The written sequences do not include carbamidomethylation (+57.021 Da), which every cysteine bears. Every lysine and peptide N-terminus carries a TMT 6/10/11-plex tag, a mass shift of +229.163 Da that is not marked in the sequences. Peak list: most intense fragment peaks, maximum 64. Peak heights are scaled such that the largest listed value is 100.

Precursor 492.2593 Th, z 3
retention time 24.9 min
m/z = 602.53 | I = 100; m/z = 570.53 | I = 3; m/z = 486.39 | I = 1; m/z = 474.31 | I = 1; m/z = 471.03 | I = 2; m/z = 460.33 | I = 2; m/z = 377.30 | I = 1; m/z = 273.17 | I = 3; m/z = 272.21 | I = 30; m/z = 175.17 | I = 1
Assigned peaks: y1 +R (175.17); y2 +P (272.21); y7++ (460.33); b8++ (602.53)
Candidate: INVM[Oxidation]NDRDPR (0.90)
Modified residues: oxidation on M4
Elemental formula: C57[13C]4H104N19[15N]O20S
Monoisotopic mass: 1473.7561 Da
Matched intensity: 92%
Cleavages seen: 3 of 9
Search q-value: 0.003
Measured neutral mass: 1473.756 Da

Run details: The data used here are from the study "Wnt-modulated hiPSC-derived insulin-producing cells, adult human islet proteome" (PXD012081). In terms of species, the sample is from Homo sapiens. Conditions of this sample: run type: fraction series; material: hiPSC-derived pancreatic endocrine cells and adult pancreatic islets (mixed in TMT pool); extract: basic pH reversed-phase peptide fraction. The protein sample was treated with trypsin for digestion. Setup: Orbitrap Fusion, CID. Fragment tolerance: 0.5 m/z.